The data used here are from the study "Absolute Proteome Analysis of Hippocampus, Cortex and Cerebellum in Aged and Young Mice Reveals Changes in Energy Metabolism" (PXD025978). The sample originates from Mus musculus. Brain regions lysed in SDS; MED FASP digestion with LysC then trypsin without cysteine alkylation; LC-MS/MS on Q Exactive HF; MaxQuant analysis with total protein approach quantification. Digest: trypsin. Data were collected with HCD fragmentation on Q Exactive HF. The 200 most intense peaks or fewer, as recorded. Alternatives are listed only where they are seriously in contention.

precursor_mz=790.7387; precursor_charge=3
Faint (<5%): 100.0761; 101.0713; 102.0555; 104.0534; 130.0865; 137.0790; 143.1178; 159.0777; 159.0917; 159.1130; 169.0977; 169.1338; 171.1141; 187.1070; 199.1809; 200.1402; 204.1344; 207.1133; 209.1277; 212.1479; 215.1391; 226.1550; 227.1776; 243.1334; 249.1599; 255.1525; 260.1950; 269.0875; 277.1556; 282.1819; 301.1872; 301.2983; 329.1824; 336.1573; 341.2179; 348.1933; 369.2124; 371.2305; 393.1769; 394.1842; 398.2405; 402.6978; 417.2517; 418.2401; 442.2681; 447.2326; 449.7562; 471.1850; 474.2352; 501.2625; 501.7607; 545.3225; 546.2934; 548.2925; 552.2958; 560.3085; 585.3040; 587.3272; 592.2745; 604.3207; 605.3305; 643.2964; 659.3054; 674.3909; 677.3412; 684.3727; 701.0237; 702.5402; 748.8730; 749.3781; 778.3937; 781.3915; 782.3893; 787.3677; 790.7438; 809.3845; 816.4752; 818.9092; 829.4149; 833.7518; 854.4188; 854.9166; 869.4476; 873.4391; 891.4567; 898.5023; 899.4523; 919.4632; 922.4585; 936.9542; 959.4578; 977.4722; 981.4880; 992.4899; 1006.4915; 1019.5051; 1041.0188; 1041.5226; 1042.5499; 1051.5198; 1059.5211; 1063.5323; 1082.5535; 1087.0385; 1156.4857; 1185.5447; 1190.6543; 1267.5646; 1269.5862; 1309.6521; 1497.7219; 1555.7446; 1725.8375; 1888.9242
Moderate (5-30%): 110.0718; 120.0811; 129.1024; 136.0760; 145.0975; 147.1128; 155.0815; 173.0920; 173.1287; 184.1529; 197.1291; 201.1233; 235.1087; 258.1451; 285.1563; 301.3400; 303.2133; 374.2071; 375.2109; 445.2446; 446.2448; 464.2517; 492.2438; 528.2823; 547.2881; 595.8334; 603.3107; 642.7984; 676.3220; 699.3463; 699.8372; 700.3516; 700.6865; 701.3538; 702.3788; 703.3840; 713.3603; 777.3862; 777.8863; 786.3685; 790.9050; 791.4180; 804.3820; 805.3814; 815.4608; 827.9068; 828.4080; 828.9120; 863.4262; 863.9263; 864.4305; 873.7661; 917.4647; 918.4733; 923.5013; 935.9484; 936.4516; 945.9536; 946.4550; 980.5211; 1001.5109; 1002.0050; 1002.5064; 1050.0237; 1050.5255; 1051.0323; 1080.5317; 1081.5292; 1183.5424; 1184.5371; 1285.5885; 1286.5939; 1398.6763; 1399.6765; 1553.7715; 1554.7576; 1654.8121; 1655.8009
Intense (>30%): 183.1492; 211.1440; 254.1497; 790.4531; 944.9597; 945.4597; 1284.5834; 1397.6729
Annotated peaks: 147.1128 (y1 +K), 303.2133 (y2 +R), 418.2401 (y3 +D), 547.2881 (y4 +E), 676.3220 (y5 +E), 804.3820 (y6 +Q), 402.6978 (y6²⁺), 917.4647 (y7 +I), 1080.5317 (y8 +Y), 1183.5424 (y9 +C), 592.2745 (y9²⁺), 1284.5834 (y10 +T), 642.7984 (y10²⁺), 1397.6729 (y11 +L), 699.3463 (y11²⁺), 748.8730 (y12²⁺ +V), 1553.7715 (y13 +G), 777.3862 (y13²⁺), 1654.8121 (y14 +T), 827.9068 (y14²⁺), 1725.8375 (y15 +A), 863.4262 (y15²⁺), 1888.9242 (y16 +Y), 944.9597 (y16²⁺), 1001.5109 (y17²⁺ +I), 1050.0237 (y18²⁺ +P), 700.3516 (y18³⁺), 173.0920 (b2 +AT), 369.2124 (b4 +VP), 129.1024 (y1-H2O), 130.0865 (y1-NH3), 659.3054 (y5-NH3), 786.3685 (y6-H2O), 899.4523 (y7-H2O), 1267.5646 (y10-NH3), 818.9092 (y14-H2O²⁺), 854.4188 (y15-H2O²⁺), 935.9484 (y16-H2O²⁺), 992.4899 (y17-H2O²⁺), 1041.0188 (y18-H2O²⁺), 1041.5226 (y18-NH3²⁺), 155.0815 (b2-H2O), 254.1497 (b3-H2O), 145.0975 (a2), 341.2179 (a4), 790.7438 (p³⁺), 159.0777 (internal TG), 169.1338 (internal VP-CO), 173.1287 (internal TV-CO), 183.1492 (internal PI-CO), 197.1291 (internal VP), 201.1233 (internal TV), 207.1133 (internal YA-CO), 211.1440 (internal PI), 215.1391 (internal LT), 235.1087 (internal YA), 249.1599 (internal IY-CO), 258.1451 (internal TGV), 277.1556 (internal IY), 329.1824 (internal ATGV), 336.1573 (internal YAT), 348.1933 (internal IYA), 371.2305 (internal TGVL), 374.2071 (internal PIY), 393.1769 (internal YATG), 445.2446 (internal PIYA), 546.2934 (internal PIYAT), 603.3107 (internal PIYATG), 101.0713 (imm(Q)), 102.0555 (imm(E)), 136.0760 (imm(Y)), 137.0790 (imm(Y) M+1), 184.1529 (internal PI-CO M+1), 212.1479 (internal PI M+1), 255.1525 (b3-H2O M+1), 375.2109 (internal PIY M+1), 446.2448 (internal PIYA M+1), 548.2925 (y4 M+1), 643.2964 (y10²⁺ M+1), 700.6865 (y18³⁺ M+1), 701.0237 (y18³⁺ M+2), 701.3538 (y18³⁺ M+3), 749.3781 (y12²⁺ M+1), 777.8863 (y13²⁺ M+1), 778.3937 (y13²⁺ M+2), 787.3677 (y6-H2O M+1), 805.3814 (y6 M+1), 828.4080 (y14²⁺ M+1), 828.9120 (y14²⁺ M+2), 829.4149 (y14²⁺ M+3), 854.9166 (y15-H2O²⁺ M+1), 863.9263 (y15²⁺ M+1), 864.4305 (y15²⁺ M+2), 918.4733 (y7 M+1), 936.4516 (y16-H2O²⁺ M+1), 936.9542 (y16-H2O²⁺ M+2), 945.4597 (y16²⁺ M+1), 945.9536 (y16²⁺ M+2), 946.4550 (y16²⁺ M+3), 1002.0050 (y17²⁺ M+1), 1002.5064 (y17²⁺ M+2), 1050.5255 (y18²⁺ M+1), 1051.0323 (y18²⁺ M+2), 1081.5292 (y8 M+1), 1184.5371 (y9 M+1), 1185.5447 (y9 M+2), 1285.5885 (y10 M+1), 1286.5939 (y10 M+2), 1398.6763 (y11 M+1), 1399.6765 (y11 M+2)
First choice: ATVPIYATGVLTCYIQEEDRK 99%
Formula: C105H168N26O34S; Calculated monoisotopic mass: 2369.1937 Da; Share of listed intensity explained: 75%; Backbone bonds with an ion: 19 of 20; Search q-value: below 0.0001; Protein match: RAB11-binding protein RELCH (Relch, Q148V7); Observed mass: 2369.194 Da